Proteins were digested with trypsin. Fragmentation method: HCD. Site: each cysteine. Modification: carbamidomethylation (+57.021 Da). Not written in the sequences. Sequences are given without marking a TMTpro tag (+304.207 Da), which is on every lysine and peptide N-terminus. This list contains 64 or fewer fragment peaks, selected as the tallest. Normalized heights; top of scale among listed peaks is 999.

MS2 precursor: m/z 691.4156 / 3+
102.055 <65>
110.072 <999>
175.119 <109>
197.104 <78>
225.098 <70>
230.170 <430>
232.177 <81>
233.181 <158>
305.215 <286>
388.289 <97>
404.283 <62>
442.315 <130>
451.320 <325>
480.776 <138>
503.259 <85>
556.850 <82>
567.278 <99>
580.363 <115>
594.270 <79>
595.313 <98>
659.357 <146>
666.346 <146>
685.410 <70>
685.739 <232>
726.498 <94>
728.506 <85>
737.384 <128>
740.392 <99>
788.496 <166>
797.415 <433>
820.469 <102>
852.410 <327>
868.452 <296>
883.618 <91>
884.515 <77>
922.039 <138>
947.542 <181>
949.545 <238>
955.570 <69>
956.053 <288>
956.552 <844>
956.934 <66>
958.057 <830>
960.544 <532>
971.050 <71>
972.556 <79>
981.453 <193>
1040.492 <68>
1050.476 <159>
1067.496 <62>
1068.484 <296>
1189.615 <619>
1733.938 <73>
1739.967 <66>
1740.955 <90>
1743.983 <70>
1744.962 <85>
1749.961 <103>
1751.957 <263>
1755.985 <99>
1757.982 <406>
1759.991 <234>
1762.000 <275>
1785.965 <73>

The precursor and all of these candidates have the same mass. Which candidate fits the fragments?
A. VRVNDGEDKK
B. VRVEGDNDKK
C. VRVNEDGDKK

B - VRVEGDNDKK.

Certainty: 98%
Marked peaks: Imm-E = 102.055 | tag ion = 305.215 | b1 = 404.283 | y2^2 = 442.315 | y1 = 451.320 | b6^2 = 480.776 | y4^2 = 556.850 | b8^2 = 595.313 | precursor-H2O^3 = 685.410 | precursor-NH3^3 = 685.739 | b4 = 788.496 | y2 = 883.618 | b6 = 960.544 | b8 = 1189.615